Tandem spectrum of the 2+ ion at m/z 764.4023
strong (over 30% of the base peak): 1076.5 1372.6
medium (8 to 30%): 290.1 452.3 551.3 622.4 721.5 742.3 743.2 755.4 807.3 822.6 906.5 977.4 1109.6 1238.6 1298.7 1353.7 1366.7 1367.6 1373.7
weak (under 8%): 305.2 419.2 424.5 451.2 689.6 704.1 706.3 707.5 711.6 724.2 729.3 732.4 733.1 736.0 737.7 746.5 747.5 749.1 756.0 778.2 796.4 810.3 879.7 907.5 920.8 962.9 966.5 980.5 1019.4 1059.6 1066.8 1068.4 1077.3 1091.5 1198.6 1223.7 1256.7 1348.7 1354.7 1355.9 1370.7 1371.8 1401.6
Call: [+304.2071]-FVAVTGTEEDR
Confidence: 0.99
Formula: C60[13C]7H107N15[15N]2O23
Intensity explained: 46%
Cleavages seen: 9 of 10
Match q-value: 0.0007
Protein match: NSFL1 cofactor p47 (Nsfl1c, Q9CZ44)
Measured neutral mass: 1526.790 Da
Specificity: one end was not made by the enzyme
Order taken from the database: G6-T7
Matched peaks: 290.1: y2+, 419.2: y3+, 452.3: b1+, 551.3: b2+, 622.4: b3+, 706.3: y6+, 721.5: b4+, 755.4: parent-H2O++, 807.3: y7+, 822.6: b5+, 906.5: y8+, 907.5: y8+ M+1, 977.4: y9+, 980.5: b7+, 1059.6: y10-NH3+, 1076.5: y10+, 1091.5: b8-H2O+, 1109.6: b8+, 1238.6: b9+, 1353.7: b10+, 1354.7: b10+ M+1

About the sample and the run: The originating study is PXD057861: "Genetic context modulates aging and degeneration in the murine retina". In terms of species, the sample is from Mus musculus. Sample conditions: material: retina; mixed conditions: nine mouse strains at 4, 12 and 18 months, both sexes, plus pooled carrier channel. The peptides come from proteins digested with trypsin. Tandem mass spectra were obtained on Orbitrap Eclipse by means of CID fragmentation. MS2 resolution: low (0.5 m/z tolerance).